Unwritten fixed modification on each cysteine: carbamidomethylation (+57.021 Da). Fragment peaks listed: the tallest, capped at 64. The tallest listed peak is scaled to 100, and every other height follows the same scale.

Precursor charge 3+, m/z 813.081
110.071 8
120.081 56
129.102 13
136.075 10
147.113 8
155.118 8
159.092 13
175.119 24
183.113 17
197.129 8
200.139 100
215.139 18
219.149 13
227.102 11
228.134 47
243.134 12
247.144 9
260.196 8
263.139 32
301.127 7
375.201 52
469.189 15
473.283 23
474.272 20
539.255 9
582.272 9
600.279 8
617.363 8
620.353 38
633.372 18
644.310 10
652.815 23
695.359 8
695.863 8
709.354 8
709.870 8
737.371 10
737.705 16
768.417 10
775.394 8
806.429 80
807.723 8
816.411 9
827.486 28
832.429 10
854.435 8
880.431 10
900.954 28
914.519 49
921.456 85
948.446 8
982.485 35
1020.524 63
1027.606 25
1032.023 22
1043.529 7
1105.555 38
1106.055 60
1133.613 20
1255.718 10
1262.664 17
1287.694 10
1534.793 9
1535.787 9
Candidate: NLFVYHESGKEIVDWFNALR
Estimated probability: 99%
Mods: none; Formula: C114H165N29O31; Intensity explained: 75%; Backbone bonds with an ion: 14 of 19; Species: Homo sapiens; Stretches of unproven order: N1-L2, S8-K10, N17-L19
Peak labels: 110.071: H immonium; 120.081: F immonium; 136.075: Y immonium; 159.092: W immonium; 175.119: y1; 200.139: a2; 215.139: EI-CO internal; 219.149: FV-CO internal; 228.134: b2; 243.134: EI internal; 247.144: FV internal; 263.139: VY internal; 301.127: YH internal; 375.201: b3; 473.283: y4; 474.272: b4; 620.353: y5; 644.310: b11-NH3^2+; 652.815: b11^2+; 709.354: b12^2+; 737.371: y18^3+; 737.705: y18^3+ M+1; 806.429: y6; 816.411: b14^2+; 832.429: y14^2+; 900.954: y15^2+; 921.456: y7; 982.485: y16^2+; 1020.524: y8; 1032.023: y17^2+; 1105.555: y18^2+; 1106.055: y18^2+ M+1; 1133.613: y9; 1262.664: y10; 1534.793: y13; 1535.787: y13 M+1

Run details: Species of origin: Homo sapiens. The enzyme used for digestion was trypsin. The method of fragmentation was HCD.